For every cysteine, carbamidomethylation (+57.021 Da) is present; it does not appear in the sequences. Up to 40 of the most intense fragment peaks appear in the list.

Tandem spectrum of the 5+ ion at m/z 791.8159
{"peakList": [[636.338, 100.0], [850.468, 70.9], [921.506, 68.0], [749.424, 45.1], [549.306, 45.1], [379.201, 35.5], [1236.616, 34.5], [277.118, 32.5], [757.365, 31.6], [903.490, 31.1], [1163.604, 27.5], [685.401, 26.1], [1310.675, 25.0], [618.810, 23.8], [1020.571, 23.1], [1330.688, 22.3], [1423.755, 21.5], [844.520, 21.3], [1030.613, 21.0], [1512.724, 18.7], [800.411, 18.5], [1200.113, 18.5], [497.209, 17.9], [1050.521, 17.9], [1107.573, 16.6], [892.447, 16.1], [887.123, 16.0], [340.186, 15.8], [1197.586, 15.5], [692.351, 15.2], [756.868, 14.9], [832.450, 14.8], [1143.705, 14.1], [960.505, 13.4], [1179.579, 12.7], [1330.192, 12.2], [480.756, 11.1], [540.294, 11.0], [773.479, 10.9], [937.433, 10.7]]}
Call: LFSTGNHPIETLLPLYHLHAAGFEFEVATISGLMTK
Confidence: probable, 90%
Chemical formula: C184H280N44O51S
Cleavages seen: 13 of 35
Protein match: Protein/nucleic acid deglycase HchA (hchA, Q8XB78)
Organism: Escherichia coli
Residues the ladder does not order: L1-H7, P8-T11, P14-A21, G22-E24, F25-E26, G32-L33, M34-K36
Annotated peaks: y_3 (379.201), y_5 (549.306), y_6 (636.338), y_7 (749.424), y_8 (850.468), y_9 (921.506), y_10 (1020.571), b_7 (757.365), b_11 (1197.586), b_12 (1310.675), b_13 (1423.755), b_21²⁺ (1163.604), b_24²⁺ (1330.192), b_24³⁺ (887.123), y_8-H2O (832.450), y_9-H2O (903.490), b_11-H2O (1179.579), internal FE (277.118), internal PIE (340.186), b_24²⁺ isotope (1330.688)

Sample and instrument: The origin of the sample is Escherichia coli. Digestion enzyme: trypsin. These are HCD spectra acquired on Q Exactive.